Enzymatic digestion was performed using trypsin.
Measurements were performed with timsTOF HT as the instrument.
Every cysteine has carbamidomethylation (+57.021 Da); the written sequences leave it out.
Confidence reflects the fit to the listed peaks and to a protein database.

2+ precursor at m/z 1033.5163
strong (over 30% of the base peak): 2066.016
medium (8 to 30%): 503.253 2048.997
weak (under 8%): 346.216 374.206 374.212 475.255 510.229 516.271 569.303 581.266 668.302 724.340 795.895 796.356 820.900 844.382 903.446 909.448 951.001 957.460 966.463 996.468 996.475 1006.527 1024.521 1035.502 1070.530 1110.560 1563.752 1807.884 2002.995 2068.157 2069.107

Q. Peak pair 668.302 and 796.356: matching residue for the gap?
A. The gap comes to 128.054. The residue that fits is glutamine (Q), residue mass 128.059.

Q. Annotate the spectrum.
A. 510.229 [y4], 581.266 [y5], 668.302 [y6], 796.356 [y7], 909.448 [y8], 996.475 [y9], 1563.752 [y14], 903.446 [y16(2+)], 374.212 [b3], 503.253 [b4], 844.382 [b7], 957.460 [b8], 1070.530 [b9], 951.001 [y17-18(2+)], 346.216 [a3], 475.255 [a4], 2066.016 [prec]

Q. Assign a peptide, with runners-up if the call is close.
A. M[Oxidation]LLEPDELISIQSAYDGR
Chance of being right: 99%

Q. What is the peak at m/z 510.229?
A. The annotation at m/z 510.229 is y4, which stands for the last 4 residues (YDGR), charge 1+.

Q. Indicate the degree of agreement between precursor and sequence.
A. The error is +6.9 ppm, given a calculated m/z of 1033.5092.